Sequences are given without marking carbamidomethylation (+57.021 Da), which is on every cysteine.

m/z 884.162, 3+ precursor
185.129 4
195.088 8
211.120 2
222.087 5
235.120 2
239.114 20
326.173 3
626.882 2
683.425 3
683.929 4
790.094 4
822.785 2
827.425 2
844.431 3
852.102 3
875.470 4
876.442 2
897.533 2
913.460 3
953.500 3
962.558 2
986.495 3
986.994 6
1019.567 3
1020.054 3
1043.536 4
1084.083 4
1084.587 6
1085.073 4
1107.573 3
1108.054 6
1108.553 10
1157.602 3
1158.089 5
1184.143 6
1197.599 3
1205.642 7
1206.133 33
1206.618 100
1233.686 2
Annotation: 626.882 = y11²⁺, 683.425 = y12²⁺ +L, 897.533 = y16²⁺, 1019.567 = y18²⁺ +DE, 1084.083 = y19²⁺ +E, 1184.143 = y21²⁺ +SI, 1233.686 = y22²⁺ +V, 822.785 = y22³⁺, 185.129 = b2 +IA, 683.929 = y12²⁺ iso1, 1084.587 = y19²⁺ iso1
Possible peptides:
- IAVSIEDEANKDLPPAALLYRPVR | very likely
Modified residues: none | Molecular formula: C119H196N32O36 | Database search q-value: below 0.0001 | Protein's organism: Homo sapiens | Observed mass: 2649.464 Da | Order not fixed by the main ion series: I1-A2, S4-I5, D7-E8, A9-D12, P14-R24

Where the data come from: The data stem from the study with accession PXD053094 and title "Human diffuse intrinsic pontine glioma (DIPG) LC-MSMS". The sample comes from Homo sapiens. The sample: material: anti-Flag immunoprecipitate from whole-cell lysate; extract: Flag affinity pull-down, SDS-PAGE gel bands. Protease: trypsin. MS2 spectra: HCD, acquired on Q Exactive HF.